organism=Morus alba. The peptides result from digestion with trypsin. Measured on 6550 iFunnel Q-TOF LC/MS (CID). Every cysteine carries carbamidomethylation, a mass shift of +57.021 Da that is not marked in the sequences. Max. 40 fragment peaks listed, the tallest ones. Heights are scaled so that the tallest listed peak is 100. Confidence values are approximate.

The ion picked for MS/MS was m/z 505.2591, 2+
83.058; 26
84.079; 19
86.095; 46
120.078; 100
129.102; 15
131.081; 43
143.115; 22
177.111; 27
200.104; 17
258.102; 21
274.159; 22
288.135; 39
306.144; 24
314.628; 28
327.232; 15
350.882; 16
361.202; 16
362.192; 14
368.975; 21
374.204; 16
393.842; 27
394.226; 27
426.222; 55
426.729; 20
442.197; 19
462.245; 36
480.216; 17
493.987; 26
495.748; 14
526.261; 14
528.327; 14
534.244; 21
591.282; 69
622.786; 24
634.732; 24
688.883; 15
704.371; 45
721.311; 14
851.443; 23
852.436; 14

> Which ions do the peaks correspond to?
imm(L/I) (86.10), imm(F) (120.08), a2+ (131.08), b3-H2O+ (288.14), b3+ (306.14), y2+ (361.20), y6++ (426.22), y3+ (462.25), y4+ (591.28), y5+ (704.37), y6+ (851.44)

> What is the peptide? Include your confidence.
{"ASFLETWR": 0.99}